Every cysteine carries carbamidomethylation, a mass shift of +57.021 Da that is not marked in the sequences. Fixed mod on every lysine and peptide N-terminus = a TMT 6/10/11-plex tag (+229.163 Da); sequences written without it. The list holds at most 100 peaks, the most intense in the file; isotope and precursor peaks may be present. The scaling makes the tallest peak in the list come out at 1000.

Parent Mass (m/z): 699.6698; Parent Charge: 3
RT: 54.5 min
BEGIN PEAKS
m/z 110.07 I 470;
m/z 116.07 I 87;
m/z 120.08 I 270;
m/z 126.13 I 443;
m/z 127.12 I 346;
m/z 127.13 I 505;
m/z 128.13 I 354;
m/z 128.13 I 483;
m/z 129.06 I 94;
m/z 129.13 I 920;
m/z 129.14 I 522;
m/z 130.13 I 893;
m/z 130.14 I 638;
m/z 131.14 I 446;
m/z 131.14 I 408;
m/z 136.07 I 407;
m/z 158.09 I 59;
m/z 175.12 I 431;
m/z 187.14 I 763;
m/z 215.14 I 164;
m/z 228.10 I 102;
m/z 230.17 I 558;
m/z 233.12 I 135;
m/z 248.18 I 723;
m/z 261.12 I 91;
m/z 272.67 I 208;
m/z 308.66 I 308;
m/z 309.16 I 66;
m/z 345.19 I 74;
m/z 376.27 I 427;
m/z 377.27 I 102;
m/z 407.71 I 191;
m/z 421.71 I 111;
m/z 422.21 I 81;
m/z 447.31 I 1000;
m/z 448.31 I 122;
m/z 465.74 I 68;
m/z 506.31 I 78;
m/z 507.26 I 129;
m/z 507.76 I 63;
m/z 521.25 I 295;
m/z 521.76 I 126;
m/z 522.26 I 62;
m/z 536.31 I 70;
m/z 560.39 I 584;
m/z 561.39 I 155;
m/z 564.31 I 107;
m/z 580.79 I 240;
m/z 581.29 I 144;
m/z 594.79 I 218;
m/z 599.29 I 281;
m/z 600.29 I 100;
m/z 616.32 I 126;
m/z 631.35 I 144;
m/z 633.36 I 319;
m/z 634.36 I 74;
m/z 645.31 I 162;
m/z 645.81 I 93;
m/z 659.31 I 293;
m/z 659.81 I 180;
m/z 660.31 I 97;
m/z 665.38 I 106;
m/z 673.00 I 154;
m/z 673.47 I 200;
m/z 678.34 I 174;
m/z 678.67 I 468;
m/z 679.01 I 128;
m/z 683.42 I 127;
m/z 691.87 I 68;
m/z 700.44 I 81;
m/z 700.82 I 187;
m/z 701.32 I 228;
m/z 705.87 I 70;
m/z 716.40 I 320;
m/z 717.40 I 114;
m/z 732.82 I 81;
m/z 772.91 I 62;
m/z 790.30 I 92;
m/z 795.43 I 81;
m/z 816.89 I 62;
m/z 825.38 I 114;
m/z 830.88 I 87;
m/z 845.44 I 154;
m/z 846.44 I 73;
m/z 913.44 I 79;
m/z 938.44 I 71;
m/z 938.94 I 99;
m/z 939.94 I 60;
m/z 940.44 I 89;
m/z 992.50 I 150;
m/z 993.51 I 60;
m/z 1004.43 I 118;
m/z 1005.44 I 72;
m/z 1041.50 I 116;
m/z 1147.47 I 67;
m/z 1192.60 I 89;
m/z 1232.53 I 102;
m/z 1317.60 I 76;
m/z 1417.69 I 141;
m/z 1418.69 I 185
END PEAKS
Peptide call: DRDPEAQFEM[Oxidation]PYVVR
Match confidence: secure
Chemical formula: C89[13C]4H142N23[15N]O29S; Calculated mass: 2096.0200 Da; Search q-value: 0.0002; Protein match: Protein arginine N-methyltransferase 5 (Prmt5, Q8CIG8); Position in protein: 491-505; Species: Mus musculus
Annotated peaks: 120.08 imm(F), 126.13 reporter ion, 127.12 reporter ion, 127.13 reporter ion, 128.13 reporter ion, 128.13 reporter ion, 129.13 reporter ion, 129.14 reporter ion, 130.13 reporter ion, 130.14 reporter ion, 131.14 reporter ion, 131.14 reporter ion, 136.07 imm(Y), 158.09 y(1)-NH3, 175.12 y(1), 230.17 tag ion, 308.66 b(3)^2, 309.16 b(3)^2 iso1, 345.19 b(1), 421.71 b(5)^2, 422.21 b(5)^2 iso1, 521.25 b(7)^2, 521.76 b(7)^2 iso1, 522.26 b(7)^2 iso2, 536.31 y(4), 594.79 b(8)^2, 599.29 b(3)-NH3, 600.29 b(3)-NH3 iso1, 616.32 b(3), 633.36 y(5), 634.36 y(5) iso1, 659.31 b(9)^2, 659.81 b(9)^2 iso1, 660.31 b(9)^2 iso2, 678.34 precursor-CH4SO^3, 716.40 y(6)-CH4SO, 717.40 y(6)-CH4SO iso1, 732.82 b(10)^2, 825.38 b(5)-NH3, 845.44 y(7)-CH4SO, 846.44 y(7)-CH4SO iso1, 913.44 b(6), 992.50 y(8)-CH4SO, 993.51 y(8)-CH4SO iso1, 1041.50 b(7), 1317.60 b(9), 1417.69 y(12)-CH4SO, 1418.69 y(12)-CH4SO iso1

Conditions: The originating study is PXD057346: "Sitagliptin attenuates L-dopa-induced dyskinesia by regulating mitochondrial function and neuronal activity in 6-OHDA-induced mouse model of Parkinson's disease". The specimen is from Mus musculus. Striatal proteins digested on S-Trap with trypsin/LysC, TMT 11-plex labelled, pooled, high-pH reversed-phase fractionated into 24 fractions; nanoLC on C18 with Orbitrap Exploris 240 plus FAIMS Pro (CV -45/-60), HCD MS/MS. Recorded for this sample: run type: fraction series; material: striatum; mixed conditions: vehicle + L-dopa and sitagliptin + L-dopa; fraction: fraction 07. Protease for the digest: trypsin. Which instrument and fragmentation? Orbitrap Exploris 240 and HCD.